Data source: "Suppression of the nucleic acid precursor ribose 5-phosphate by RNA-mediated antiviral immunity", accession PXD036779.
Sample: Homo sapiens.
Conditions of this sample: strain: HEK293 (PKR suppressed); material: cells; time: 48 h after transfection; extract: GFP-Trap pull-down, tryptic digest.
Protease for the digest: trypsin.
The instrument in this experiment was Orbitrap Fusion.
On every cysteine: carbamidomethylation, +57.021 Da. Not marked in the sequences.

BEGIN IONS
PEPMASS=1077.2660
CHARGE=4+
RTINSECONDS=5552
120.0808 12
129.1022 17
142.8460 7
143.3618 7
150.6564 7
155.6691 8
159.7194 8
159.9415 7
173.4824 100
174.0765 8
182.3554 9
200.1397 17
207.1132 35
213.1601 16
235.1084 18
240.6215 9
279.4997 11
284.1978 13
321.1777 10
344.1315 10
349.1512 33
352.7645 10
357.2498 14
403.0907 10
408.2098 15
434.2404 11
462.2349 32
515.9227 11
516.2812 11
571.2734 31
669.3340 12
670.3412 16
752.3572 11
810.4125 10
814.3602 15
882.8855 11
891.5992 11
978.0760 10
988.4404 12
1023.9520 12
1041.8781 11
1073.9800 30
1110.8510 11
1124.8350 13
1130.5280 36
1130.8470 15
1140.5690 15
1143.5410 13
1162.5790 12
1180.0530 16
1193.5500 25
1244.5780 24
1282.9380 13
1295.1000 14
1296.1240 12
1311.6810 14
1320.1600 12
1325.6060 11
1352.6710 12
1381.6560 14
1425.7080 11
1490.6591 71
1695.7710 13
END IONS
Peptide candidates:
  SFNIVDIKPANM[Oxidation]EELTEVITAAEFHPNSCNTFVYSSSK 0.90
Theoretical neutral mass: 4305.0246 Da
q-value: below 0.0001
From protein: Serine/threonine-protein phosphatase 2A 55 kDa regulatory subunit B alpha isoform (PPP2R2A, P63151)
Location: 211-248
Taxon: Homo sapiens
Neutral mass: 4305.035 Da
Assignments: y_3 (321.1777), y_4 (408.2098), y_5 (571.2734), y_6 (670.3412), y_13 (1490.6591), y_14^2 (814.3602), y_19^2 (1073.9800), y_20^2 (1130.5280), y_21^2 (1180.0530), y_22^2 (1244.5780), y_23^2 (1295.1000), b_2 (235.1084), b_3 (349.1512), b_4 (462.2349), y_1-18 (129.1022), a_2 (207.1132), a_4 (434.2404), imm F (120.0808)